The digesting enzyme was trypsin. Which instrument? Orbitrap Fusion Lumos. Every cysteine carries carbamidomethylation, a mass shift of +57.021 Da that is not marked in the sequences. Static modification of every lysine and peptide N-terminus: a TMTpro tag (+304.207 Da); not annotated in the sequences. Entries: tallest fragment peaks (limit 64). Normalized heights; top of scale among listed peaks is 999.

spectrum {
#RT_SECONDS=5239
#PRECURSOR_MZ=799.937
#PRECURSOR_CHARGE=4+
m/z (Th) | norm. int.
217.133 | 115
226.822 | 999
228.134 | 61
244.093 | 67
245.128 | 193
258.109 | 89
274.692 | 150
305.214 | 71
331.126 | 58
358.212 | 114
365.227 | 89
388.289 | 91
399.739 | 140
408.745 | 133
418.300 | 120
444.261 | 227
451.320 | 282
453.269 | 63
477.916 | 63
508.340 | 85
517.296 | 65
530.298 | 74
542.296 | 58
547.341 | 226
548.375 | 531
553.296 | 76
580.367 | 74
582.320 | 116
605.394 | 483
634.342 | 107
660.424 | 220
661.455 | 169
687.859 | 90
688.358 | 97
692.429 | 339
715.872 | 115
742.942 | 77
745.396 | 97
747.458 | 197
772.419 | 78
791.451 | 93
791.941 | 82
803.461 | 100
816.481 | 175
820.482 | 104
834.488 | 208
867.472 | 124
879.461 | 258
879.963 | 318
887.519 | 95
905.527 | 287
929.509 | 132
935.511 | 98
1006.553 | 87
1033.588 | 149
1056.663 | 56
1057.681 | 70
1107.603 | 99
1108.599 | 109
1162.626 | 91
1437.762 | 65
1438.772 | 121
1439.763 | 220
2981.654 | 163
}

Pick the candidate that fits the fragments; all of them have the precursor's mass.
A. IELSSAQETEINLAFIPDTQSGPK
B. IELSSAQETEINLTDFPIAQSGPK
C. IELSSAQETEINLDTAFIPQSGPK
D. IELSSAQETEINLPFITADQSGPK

(D)
Totals of matched b and y ions: 14 for A, 14 for B, 14 for C and 17 for D.

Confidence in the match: 99%
What each peak is:
y2: 548.375
y3: 605.394
y4: 692.429
b6: 905.527
y1: 451.320
b2: 547.341
b3: 660.424
b5: 834.488
b4: 747.458
int PF: 245.128
b5-H2O: 816.481
y2^2: 274.692
b7: 1033.588
b1: 418.300
int PF-CO: 217.133
int LPF: 358.212
y8 M+1: 1108.599
y5: 820.482
y5-NH3: 803.461
y8: 1107.603
y6: 935.511
b6-H2O: 887.519
b8: 1162.626
int QE: 258.109
y7: 1006.553
int PFITA: 530.298
whole tag: 305.214
int DQ: 244.093
int IN: 228.134
int DQS: 331.126